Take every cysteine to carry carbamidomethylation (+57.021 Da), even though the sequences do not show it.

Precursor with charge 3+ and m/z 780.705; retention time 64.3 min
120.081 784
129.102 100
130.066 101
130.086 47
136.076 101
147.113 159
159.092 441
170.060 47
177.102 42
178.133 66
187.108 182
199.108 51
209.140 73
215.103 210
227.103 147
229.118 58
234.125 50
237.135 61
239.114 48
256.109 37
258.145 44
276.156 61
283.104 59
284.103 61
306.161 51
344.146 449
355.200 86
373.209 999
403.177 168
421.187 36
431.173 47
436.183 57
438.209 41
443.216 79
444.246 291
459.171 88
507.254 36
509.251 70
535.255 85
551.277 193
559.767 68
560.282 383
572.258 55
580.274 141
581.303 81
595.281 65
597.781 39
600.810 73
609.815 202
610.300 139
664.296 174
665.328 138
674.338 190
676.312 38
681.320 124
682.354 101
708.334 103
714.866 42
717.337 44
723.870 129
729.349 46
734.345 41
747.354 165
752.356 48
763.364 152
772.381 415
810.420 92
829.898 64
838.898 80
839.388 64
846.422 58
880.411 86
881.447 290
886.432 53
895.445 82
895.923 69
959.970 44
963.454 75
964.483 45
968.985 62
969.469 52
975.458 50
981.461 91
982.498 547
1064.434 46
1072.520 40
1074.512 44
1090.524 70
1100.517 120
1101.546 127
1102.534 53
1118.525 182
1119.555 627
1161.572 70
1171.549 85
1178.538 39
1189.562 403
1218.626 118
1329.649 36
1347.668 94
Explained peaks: -
Shortlist: no reliable match

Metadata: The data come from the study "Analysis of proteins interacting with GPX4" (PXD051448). Biological source: Homo sapiens. Cells lysed in NP40 buffer with protease/phosphatase inhibitors; 250 µg lysate incubated with anti-Flag magnetic beads, washed, bound proteins resolved by SDS-PAGE; LC-MS/MS on LTQ Orbitrap. The sample: strain: HEK293T; material: cell lysate; genotype: overexpression of Flag-GPX4; extract: anti-Flag immunoprecipitation. The peptides result from digestion with trypsin. Mass spectrometer: LTQ Orbitrap. Fragmentation method: HCD.